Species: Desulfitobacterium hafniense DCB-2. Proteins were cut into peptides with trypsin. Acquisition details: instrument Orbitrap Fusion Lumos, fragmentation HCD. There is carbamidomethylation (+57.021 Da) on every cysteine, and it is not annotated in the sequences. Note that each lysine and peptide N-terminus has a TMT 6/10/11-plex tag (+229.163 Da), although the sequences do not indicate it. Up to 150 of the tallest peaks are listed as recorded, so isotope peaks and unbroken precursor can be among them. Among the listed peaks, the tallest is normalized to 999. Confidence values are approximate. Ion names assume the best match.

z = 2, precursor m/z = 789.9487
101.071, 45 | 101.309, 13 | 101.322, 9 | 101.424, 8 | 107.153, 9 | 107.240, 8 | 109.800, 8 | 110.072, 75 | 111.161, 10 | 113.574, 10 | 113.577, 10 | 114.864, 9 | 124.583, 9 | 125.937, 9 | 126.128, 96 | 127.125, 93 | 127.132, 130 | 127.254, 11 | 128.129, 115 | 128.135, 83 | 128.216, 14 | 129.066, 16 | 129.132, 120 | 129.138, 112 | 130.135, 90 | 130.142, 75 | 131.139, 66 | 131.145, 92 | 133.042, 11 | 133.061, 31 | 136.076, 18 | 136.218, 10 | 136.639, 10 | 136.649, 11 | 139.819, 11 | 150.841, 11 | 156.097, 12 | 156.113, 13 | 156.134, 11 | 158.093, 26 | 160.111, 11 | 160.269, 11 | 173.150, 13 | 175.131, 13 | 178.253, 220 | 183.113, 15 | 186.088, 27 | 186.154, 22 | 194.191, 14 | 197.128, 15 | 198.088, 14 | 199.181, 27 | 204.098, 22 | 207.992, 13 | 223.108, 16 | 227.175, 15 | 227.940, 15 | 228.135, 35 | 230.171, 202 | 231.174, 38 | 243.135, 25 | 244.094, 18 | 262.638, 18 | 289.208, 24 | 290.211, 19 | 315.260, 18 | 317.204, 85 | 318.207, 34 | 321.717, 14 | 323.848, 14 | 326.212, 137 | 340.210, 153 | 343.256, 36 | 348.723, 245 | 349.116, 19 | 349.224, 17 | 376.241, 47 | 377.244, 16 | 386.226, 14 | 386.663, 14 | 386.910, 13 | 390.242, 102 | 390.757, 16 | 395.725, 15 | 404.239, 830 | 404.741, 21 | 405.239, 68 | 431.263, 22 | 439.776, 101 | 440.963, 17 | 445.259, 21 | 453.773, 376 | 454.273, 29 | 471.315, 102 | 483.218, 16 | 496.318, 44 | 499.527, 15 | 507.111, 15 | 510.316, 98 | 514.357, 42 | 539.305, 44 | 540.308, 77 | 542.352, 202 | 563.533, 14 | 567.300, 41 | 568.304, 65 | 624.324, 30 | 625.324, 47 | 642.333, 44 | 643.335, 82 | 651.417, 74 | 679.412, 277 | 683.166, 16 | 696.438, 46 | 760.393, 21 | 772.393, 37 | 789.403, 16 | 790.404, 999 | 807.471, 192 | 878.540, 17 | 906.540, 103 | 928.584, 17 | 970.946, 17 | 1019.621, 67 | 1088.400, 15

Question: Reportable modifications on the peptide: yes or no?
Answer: No, nothing to report.

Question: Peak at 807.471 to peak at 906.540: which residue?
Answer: Gap 99.069: valine (V), residue mass 99.068.

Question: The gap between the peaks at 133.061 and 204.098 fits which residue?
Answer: The separation is 71.037, consistent with alanine (A) at residue mass 71.037.

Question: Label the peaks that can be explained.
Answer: y1 +N (133.061); y2 +A (204.098); b1 +L (343.256); b2 +Q (471.315); b3 +A (542.352); b4 +H (679.412); b5 +Q (807.471); b6 +V (906.540); b6++ (453.773); b7 +L (1019.621); b7++ (510.316); y2-H2O (186.088); b6-NH3++ (445.259); a1 (315.260); a3 (514.357); a4 (651.417); a6 (878.540); imm(Q) (101.071); imm(H) (110.072); intact tag (230.171); reporter (126.128); reporter (127.125); reporter (127.132); reporter (128.129); reporter (128.135); reporter (129.132); reporter (129.138); reporter (130.135); reporter (130.142); reporter (131.139); reporter (131.145); intact tag M+1 (231.174); b6++ M+1 (454.273)

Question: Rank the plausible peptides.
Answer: LQAHQVLLENAN [0.99]

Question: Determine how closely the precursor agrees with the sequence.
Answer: +6.3 ppm, based on a calculated m/z of 789.9437.